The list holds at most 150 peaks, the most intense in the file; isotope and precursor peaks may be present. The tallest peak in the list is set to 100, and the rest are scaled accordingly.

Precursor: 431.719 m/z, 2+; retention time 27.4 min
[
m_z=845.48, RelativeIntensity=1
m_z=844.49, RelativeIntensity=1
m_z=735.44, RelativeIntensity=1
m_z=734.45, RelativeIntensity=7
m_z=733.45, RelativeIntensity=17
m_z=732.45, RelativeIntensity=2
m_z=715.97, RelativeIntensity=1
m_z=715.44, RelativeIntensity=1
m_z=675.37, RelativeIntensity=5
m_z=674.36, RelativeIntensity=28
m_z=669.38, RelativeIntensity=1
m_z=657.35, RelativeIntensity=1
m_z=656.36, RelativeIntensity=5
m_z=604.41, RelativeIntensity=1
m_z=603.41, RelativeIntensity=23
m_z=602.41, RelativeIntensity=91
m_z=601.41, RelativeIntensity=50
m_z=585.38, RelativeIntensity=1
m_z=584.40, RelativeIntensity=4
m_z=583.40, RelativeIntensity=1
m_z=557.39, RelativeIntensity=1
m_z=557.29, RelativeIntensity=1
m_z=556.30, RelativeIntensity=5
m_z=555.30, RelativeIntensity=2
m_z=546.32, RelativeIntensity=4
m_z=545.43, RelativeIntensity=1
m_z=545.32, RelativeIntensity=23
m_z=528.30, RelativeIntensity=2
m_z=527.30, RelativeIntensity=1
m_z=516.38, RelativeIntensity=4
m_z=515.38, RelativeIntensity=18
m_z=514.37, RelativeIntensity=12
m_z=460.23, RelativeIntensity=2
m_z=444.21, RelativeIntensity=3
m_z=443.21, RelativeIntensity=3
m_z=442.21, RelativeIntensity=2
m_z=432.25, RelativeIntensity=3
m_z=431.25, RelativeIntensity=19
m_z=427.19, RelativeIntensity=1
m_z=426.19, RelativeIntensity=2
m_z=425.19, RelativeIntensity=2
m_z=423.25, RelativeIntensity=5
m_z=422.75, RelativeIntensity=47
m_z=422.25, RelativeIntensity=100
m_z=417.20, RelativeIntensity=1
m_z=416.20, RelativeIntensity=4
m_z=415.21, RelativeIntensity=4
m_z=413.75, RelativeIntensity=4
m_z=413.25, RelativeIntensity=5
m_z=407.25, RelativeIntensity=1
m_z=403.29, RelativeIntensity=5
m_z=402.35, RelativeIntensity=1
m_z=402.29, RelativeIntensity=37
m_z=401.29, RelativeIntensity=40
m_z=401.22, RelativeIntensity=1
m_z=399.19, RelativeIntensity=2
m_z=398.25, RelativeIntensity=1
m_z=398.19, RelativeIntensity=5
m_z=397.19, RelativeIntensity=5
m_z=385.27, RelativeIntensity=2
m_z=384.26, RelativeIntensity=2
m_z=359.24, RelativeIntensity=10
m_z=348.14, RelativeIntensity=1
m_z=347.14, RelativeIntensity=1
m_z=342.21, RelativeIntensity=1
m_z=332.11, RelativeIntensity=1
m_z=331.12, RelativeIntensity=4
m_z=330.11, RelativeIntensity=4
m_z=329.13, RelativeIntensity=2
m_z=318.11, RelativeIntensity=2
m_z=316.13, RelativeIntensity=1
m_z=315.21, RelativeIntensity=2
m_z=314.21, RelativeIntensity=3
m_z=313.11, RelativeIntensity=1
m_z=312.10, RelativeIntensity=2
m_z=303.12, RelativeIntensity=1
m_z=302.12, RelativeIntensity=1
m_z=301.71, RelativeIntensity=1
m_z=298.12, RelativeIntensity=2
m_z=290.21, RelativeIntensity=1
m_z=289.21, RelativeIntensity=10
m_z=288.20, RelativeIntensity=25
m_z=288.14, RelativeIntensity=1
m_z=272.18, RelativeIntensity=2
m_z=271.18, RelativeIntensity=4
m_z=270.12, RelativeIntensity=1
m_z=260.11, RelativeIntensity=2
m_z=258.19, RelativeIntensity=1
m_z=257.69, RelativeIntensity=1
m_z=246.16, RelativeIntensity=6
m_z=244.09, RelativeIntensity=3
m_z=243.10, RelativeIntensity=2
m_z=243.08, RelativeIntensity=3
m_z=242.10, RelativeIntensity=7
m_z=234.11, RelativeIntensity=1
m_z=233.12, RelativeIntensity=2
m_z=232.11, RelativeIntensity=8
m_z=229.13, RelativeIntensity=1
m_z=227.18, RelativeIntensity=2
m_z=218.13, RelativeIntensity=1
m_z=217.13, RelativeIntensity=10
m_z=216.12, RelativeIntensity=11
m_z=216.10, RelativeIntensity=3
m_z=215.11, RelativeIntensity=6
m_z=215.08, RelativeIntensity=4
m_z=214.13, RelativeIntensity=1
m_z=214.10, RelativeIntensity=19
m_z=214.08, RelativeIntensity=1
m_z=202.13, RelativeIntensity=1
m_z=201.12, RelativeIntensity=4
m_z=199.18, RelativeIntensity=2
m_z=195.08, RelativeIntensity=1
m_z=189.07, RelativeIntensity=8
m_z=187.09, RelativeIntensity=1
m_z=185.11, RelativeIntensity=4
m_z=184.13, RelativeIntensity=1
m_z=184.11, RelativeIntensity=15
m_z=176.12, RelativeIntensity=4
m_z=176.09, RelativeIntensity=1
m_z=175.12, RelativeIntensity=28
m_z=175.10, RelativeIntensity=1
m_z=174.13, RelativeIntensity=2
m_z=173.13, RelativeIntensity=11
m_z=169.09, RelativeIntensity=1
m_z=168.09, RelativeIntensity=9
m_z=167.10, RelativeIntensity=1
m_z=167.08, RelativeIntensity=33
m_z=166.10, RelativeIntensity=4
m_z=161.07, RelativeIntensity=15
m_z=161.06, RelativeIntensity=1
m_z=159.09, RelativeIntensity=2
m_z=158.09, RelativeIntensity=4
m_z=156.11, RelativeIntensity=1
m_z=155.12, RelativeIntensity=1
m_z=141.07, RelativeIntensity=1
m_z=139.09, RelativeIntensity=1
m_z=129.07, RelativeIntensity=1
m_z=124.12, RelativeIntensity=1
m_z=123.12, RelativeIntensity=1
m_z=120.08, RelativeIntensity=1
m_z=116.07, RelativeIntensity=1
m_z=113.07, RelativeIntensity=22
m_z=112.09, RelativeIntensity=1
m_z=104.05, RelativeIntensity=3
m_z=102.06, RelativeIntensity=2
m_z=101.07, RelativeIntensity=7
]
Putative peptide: GMEWLAR
Chance of being right: 0.99
Chemical formula: C38H59N11O10S; Monoisotopic mass: 861.4167 Da; Intensity explained: 15%; Backbone bonds with an ion: 5 of 6; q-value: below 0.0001; Source protein: 2-dehydro-3-deoxyphosphooctonate aldolase (kdsA, P61654); Position in protein: 75-81; Observed mass: 861.423 Da; Stretches of unproven order: G1-M2
Peaks accounted for:
674.36: y5
175.12: y1
545.32: y4
161.07: a2
359.24: y3
189.07: b2
246.16: y2
675.37: y5 13C
656.36: y5-H2O
176.12: y1 13C
158.09: y1-NH3
546.32: y4 13C
104.05: Imm-M
102.06: Imm-E
528.30: y4-NH3
159.09: Imm-W
318.11: b3
112.09: Imm-R-NH3
657.35: y5-H2O 13C
229.13: y2-NH3
342.21: y3-NH3
Apparently also in the isolation window: QMSLLLR (2+, m/z 430.76): b2 260.11, y2 288.20, y3 401.29, y4 514.37, y5 601.41, y6 732.45

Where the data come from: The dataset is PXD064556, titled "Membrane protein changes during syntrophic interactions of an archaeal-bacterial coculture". The study covers Nitratidesulfovibrio vulgaris str. Hildenborough and Methanococcus maripaludis S2. The sample: material: whole cells; medium: CCMA medium, anaerobic, 37 °C; time: stationary phase. Digested with trypsin. For these measurements the instrument was Orbitrap Exploris 480 and fragmentation was done by HCD.